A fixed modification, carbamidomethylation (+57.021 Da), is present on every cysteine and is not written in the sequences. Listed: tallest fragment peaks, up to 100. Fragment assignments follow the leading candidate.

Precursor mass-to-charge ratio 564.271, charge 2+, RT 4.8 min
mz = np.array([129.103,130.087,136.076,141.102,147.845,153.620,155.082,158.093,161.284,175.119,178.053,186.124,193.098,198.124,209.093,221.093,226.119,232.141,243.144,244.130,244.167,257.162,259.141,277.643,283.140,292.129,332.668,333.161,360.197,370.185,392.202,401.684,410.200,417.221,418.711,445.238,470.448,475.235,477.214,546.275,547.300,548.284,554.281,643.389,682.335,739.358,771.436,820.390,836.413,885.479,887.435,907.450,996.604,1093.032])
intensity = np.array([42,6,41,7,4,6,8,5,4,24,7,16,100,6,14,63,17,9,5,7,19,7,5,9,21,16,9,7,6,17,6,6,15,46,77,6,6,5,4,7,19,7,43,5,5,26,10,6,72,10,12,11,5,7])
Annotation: immonium Y 136.076; internal PG 155.082; y_1-NH3+ 158.093; y_1+ 175.119; a_2+ 193.098; b_2+ 221.093; internal APG 226.119; y_2+ 232.141; y_5++ 277.643; internal PGQ 283.140; b_3+ 292.129; y_6-NH3++ 333.161; y_3+ 360.197; y_7++ 370.185; y_8-NH3++ 410.200; y_4+ 417.221; y_8++ 418.711; b_10++ 477.214; y_5+ 554.281; y_6+ 682.335; y_7+ 739.358; y_8+ 836.413; y_9+ 907.450
Candidate: GYAPGQHGQGR, 0.99
Modifications: none
Molecular formula: C47H70N18O15
Calculated mass: 1126.5268 Da
Share of listed intensity explained: 70%
Bonds covered: 9 of 10

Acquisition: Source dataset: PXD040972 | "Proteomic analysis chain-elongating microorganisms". Recorded for this sample: organism: Clostridium kluyveri-dominated enrichment culture; material: cell pellet; medium: mineral medium. Enzymatic digestion was performed using trypsin. MS/MS on Q Exactive, fragmentation by HCD.